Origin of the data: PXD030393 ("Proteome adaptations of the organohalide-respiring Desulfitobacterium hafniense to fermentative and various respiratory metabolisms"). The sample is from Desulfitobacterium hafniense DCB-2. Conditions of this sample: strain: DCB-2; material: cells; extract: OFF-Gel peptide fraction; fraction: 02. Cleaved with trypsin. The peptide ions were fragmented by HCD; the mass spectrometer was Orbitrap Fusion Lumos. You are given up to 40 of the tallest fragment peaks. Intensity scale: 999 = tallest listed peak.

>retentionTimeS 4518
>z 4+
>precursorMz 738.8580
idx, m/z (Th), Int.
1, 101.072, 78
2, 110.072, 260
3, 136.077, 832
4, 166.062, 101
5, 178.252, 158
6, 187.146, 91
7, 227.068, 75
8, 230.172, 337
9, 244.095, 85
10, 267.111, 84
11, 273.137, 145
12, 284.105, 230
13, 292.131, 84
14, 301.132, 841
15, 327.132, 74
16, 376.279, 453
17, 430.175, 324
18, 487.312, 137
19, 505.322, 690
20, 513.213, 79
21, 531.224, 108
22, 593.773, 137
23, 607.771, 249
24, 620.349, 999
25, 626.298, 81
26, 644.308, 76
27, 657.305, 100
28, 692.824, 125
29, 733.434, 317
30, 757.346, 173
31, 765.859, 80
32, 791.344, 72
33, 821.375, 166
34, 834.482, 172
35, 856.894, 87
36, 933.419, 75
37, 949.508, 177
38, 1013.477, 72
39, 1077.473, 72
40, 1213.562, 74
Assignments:
- imm(Q), 101.072
- imm(H), 110.072
- imm(Y), 136.077
- cleaved tag, 230.172
- QD internal, 244.095
- HE internal, 267.111
- a2, 273.137
- YQ internal, 292.131
- b2, 301.132
- y1, 376.279
- b3, 430.175
- y2-H2O, 487.312
- y2, 505.322
- b4-H2O, 513.213
- b4, 531.224
- b11++, 607.771
- y3, 620.349
- b5-H2O, 626.298
- b5, 644.308
- b12++, 657.305
- b13++, 692.824
- y4, 733.434
- b14++, 757.346
- b6, 791.344
- b15++, 821.375
- y5, 834.482
- b16++, 856.894
- b8, 933.419
- y6, 949.508
- b10-CH4SO, 1013.477
- b10, 1077.473
Proposed sequence: YHETIM(ox)AASGHVAEQAYQDTLDEK(tmt) [0.99]
Modifications: oxidation on M6 and a TMT 6/10/11-plex tag on K24
Calculated monoisotopic mass: 2951.3810 Da
Precursor error: +7.4 ppm
Backbone bonds with an ion: 19 of 23
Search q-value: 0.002
Source protein: Hydrogenase (NiFe) small subunit HydA (Dhaf_2743, B8FWF7)
Order taken from the database: Y1-H2, S9-G10, Y17-Q18